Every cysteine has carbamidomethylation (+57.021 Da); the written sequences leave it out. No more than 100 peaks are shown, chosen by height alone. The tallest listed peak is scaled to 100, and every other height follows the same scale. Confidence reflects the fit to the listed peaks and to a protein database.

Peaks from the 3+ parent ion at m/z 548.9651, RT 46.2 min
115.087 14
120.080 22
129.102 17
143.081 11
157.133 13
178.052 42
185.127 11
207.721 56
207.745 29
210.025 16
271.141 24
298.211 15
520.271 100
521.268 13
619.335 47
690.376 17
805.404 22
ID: AAQILTELDAVGNTTK (confidence 90%)
Modified residues: none | Calculated monoisotopic mass: 1643.8730 Da | Backbone bonds with an ion: 6 of 15 | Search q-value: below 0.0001 | Organism: Amycolatopsis mediterranei | Measured neutral mass: 1643.873 Da | Residues whose order the peaks leave open: I4-L8, G12-K16
Peaks accounted for:
  520.27 y5
  619.34 y6
  690.38 y7
  805.40 y8
  143.08 b2
  271.14 b3
  129.10 y1-H2O
  115.09 a2

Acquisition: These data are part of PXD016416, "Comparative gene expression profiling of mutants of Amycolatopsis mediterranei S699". Material from Amycolatopsis mediterranei S699 was analysed. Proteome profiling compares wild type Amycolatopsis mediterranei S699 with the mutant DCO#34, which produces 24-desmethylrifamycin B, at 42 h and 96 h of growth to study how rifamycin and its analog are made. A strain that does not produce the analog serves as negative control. Sample details: material: cells. The peptides result from digestion with trypsin. The experiment used Q Exactive as its mass spectrometer.